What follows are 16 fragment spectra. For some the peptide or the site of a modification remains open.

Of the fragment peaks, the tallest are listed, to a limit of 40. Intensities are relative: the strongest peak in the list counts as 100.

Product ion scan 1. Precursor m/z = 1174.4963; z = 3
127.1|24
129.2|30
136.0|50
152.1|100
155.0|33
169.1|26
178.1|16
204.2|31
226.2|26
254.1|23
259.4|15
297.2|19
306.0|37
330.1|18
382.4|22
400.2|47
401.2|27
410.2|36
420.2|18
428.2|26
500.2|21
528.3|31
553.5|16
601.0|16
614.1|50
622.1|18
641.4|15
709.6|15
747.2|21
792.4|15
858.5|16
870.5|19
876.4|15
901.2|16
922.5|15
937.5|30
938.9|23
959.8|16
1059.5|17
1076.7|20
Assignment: none found

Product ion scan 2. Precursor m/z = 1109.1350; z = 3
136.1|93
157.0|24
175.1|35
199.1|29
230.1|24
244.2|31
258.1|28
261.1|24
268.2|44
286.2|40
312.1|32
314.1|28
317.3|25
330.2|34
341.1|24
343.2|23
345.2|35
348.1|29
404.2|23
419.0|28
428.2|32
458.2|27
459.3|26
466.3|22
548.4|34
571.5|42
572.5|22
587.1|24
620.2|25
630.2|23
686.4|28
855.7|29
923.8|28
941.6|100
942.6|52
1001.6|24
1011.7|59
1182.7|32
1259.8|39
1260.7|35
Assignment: not identified

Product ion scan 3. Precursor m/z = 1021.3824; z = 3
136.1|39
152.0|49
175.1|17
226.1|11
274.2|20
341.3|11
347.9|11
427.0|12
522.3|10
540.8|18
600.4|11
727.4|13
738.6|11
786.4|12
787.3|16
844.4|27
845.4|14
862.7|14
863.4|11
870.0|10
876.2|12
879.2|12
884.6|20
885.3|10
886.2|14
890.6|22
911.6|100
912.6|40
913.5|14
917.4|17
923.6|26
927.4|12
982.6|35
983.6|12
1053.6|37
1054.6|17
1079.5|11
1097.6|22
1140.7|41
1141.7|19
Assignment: not identified

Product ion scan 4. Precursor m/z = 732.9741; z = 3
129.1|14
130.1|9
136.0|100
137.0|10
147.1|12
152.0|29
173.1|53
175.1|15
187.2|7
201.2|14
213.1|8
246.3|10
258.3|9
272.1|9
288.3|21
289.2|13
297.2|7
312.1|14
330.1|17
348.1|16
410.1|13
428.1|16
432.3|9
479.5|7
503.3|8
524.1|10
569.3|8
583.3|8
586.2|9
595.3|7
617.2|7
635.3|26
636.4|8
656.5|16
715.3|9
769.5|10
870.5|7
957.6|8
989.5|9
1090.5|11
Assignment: no reliable match

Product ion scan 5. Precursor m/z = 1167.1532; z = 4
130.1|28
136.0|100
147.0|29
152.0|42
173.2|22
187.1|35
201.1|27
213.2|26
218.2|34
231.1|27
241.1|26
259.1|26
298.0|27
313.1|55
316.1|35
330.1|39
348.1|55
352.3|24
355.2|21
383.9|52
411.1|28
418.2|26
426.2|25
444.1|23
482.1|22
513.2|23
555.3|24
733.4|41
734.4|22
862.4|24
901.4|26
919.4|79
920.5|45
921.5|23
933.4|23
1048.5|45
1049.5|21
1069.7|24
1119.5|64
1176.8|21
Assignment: no reliable match

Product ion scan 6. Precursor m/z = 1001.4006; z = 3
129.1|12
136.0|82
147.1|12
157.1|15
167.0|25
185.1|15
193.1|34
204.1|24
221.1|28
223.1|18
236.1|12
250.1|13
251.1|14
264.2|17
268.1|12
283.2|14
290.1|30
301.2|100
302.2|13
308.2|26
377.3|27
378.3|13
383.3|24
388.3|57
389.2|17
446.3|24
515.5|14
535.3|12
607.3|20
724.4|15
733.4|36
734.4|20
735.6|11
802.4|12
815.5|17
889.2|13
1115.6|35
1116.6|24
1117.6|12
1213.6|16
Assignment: unidentified

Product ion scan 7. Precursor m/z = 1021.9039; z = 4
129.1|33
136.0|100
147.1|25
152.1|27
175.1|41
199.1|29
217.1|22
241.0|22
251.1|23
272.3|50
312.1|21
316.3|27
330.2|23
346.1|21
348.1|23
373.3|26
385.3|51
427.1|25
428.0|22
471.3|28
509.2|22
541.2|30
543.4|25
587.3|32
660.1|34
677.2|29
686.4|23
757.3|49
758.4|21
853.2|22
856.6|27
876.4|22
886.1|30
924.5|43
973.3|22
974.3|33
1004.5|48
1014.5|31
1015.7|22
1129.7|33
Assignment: no reliable match

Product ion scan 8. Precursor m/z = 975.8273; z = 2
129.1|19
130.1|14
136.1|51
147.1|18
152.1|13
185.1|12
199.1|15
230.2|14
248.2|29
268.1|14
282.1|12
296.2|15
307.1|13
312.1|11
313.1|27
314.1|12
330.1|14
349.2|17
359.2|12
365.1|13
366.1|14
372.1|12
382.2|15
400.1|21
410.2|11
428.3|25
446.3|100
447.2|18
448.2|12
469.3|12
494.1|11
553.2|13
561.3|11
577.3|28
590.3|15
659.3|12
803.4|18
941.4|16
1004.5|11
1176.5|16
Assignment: S[+79.9663]ENSSTQS[+79.9663]S[+79.9663]PEMPTTK
Confidence in the match: 0.20
Runners-up: S[+79.9663]ENSS[+79.9663]TQSS[+79.9663]PEMPTTK (prob. 0.15); S[+79.9663]ENSST[+79.9663]QSS[+79.9663]PEMPTTK (prob. 0.10); SENS[+79.9663]STQS[+79.9663]S[+79.9663]PEMPTTK (prob. 0.10)
Explained peaks (first sequence):
129.1|19 <y1-18>
130.1|14 <unassigned>
136.1|51 <unassigned>
147.1|18 <y1>
152.1|13 <unassigned>
185.1|12 <unassigned>
199.1|15 <b2-98>
230.2|14 <y2-18>
248.2|29 <y2>
268.1|14 <unassigned>
282.1|12 <unassigned>
296.2|15 <unassigned>
307.1|13 <unassigned>
312.1|11 <unassigned>
313.1|27 <b3-98>
314.1|12 <unassigned>
330.1|14 <unassigned>
349.2|17 <y3>
359.2|12 <unassigned>
365.1|13 <unassigned>
366.1|14 <unassigned>
372.1|12 <unassigned>
382.2|15 <unassigned>
400.1|21 <b4-98>
410.2|11 <unassigned>
428.3|25 <y4-18>
446.3|100 <y4>
447.2|18 <y4 M+1>
448.2|12 <unassigned>
469.3|12 <unassigned>
494.1|11 <unassigned>
553.2|13 <unassigned>
561.3|11 <unassigned>
577.3|28 <y5>
590.3|15 <unassigned>
659.3|12 <unassigned>
803.4|18 <y7>
941.4|16 <unassigned>
1004.5|11 <unassigned>
1176.5|16 <unassigned>

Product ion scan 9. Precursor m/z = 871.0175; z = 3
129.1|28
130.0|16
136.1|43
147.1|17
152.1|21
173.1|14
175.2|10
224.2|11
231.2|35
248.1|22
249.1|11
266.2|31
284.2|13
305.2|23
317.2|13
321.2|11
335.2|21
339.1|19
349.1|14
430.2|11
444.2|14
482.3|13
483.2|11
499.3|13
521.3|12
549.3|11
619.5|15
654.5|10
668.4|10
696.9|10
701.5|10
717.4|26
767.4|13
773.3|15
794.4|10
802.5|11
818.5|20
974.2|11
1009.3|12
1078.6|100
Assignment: none found

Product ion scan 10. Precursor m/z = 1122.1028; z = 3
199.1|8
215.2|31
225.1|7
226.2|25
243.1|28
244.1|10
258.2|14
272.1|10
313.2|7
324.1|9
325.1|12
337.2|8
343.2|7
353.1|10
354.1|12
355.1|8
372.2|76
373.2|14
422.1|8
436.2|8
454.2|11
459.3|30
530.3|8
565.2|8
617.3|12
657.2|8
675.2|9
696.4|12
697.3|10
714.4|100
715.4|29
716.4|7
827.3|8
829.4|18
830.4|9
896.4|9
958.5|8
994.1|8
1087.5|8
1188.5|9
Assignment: no confident match

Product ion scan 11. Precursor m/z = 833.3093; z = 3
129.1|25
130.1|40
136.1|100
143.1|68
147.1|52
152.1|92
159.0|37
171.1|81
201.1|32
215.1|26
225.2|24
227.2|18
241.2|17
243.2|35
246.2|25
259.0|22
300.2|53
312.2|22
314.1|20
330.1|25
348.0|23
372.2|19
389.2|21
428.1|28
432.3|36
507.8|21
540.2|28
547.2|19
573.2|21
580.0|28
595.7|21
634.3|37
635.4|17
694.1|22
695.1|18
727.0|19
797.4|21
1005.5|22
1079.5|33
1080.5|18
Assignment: not identified

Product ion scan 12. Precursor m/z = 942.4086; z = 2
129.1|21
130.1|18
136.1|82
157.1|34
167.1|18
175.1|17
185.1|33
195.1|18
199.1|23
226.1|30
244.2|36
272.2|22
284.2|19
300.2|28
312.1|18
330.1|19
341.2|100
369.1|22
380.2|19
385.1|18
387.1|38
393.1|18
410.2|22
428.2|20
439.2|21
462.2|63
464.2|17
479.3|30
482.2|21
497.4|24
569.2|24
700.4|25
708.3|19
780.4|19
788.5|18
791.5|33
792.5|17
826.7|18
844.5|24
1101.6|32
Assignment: SPSDLS[+79.9663]PESPVLSS[+79.9663]PPK
Confidence in the match: 0.40
Runners-up: SPSDLS[+79.9663]PESPVLS[+79.9663]SPPK (prob. 0.20); SPSDLSPES[+79.9663]PVLSS[+79.9663]PPK (prob. 0.20); SPSDLSPES[+79.9663]PVLS[+79.9663]SPPK (prob. 0.10)
Protein's organism: Mus musculus
Explained peaks (first sequence):
129.1|21 <y1-18>
130.1|18 <unassigned>
136.1|82 <unassigned>
157.1|34 <a2>
167.1|18 <b2-18>
175.1|17 <unassigned>
185.1|33 <b2>
195.1|18 <unassigned>
199.1|23 <unassigned>
226.1|30 <y2-18>
244.2|36 <y2 or a3>
272.2|22 <b3>
284.2|19 <unassigned>
300.2|28 <unassigned>
312.1|18 <unassigned>
330.1|19 <unassigned>
341.2|100 <y3>
369.1|22 <b4-18>
380.2|19 <unassigned>
385.1|18 <unassigned>
387.1|38 <b4>
393.1|18 <unassigned>
410.2|22 <y4-98>
428.2|20 <unassigned>
439.2|21 <unassigned>
462.2|63 <unassigned>
464.2|17 <unassigned>
479.3|30 <unassigned>
482.2|21 <b5-18>
497.4|24 <y5-98>
569.2|24 <b6-98>
700.4|25 <y13-98^2>
708.3|19 <y6>
780.4|19 <unassigned>
788.5|18 <unassigned>
791.5|33 <unassigned>
792.5|17 <unassigned>
826.7|18 <unassigned>
844.5|24 <unassigned>
1101.6|32 <unassigned>

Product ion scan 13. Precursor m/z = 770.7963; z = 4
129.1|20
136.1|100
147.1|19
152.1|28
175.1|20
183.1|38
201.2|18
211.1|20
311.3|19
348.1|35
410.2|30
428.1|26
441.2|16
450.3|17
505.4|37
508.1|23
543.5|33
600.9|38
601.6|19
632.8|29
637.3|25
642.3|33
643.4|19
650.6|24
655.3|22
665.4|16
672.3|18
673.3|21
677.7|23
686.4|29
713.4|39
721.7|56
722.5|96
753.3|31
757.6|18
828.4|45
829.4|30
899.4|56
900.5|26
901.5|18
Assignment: no reliable match

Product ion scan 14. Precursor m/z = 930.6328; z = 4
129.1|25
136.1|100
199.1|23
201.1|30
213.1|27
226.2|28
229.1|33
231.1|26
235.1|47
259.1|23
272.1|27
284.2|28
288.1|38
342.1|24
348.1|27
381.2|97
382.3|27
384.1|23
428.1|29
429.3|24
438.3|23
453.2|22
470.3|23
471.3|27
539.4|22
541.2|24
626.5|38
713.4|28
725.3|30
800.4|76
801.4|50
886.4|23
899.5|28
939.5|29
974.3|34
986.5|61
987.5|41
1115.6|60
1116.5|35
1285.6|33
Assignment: unassigned

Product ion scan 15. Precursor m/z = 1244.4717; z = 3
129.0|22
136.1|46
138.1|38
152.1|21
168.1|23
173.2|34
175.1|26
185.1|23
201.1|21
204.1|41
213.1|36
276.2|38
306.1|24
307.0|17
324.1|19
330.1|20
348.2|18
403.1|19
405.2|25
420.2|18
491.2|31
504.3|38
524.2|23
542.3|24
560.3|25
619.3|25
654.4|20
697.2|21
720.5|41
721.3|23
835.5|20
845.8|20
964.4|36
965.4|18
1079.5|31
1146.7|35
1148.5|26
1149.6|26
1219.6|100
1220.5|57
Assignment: no peptide assigned

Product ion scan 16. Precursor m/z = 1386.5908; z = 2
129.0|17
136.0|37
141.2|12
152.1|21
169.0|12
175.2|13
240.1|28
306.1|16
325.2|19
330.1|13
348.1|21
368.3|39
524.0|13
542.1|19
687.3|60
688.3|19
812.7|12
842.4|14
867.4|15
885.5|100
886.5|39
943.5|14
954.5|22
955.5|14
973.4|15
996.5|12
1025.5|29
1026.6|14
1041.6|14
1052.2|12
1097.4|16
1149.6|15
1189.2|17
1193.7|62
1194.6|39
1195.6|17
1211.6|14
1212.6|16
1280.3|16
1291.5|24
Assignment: unassigned

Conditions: The sample analysed here came from Mus musculus. Spectra from Orbitrap Fusion Lumos. Fragment tolerance: 0.5 m/z.